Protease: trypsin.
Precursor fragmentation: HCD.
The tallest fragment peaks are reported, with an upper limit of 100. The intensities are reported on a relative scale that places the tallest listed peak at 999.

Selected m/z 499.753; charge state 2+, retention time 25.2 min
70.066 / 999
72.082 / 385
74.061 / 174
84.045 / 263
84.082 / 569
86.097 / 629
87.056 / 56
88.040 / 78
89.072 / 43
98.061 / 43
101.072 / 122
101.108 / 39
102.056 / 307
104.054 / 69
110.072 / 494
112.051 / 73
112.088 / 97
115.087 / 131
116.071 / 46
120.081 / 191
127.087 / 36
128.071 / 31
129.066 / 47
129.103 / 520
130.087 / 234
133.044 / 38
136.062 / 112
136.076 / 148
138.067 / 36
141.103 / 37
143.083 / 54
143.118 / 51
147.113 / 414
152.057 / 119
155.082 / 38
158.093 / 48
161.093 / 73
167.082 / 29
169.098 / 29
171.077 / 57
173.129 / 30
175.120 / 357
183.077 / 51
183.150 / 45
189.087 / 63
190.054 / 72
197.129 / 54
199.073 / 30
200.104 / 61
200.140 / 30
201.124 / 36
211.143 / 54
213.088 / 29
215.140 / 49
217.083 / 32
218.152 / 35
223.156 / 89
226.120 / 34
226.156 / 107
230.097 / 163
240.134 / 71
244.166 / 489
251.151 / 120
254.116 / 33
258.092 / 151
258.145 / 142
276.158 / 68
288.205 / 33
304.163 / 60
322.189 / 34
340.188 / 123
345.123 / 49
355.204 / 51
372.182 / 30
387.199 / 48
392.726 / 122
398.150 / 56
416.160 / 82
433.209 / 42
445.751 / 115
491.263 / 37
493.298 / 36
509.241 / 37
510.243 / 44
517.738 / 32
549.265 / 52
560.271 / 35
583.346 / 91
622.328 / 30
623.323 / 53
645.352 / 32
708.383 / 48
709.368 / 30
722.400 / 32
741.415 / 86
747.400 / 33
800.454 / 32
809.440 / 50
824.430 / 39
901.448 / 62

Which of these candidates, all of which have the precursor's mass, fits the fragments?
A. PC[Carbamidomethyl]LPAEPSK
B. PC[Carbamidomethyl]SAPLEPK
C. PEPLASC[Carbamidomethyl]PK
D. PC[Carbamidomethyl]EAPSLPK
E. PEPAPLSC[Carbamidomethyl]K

B fits best.

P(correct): 98%
Fragment annotation:
immonium P: 70.066
immonium E-H2O: 84.045
immonium K-NH3: 84.082
immonium L/I: 86.097
immonium K: 101.108
immonium E: 102.056
y1-H2O: 129.103
y1-NH3: 130.087
immonium C(cam): 133.044
y1: 147.113
y2-H2O: 226.156
a2: 230.097
y2: 244.166
b2: 258.092
int. PLE: 340.188
b3: 345.123
b4-H2O: 398.150
b4: 416.160
y5: 583.346
y7: 741.415
y8: 901.448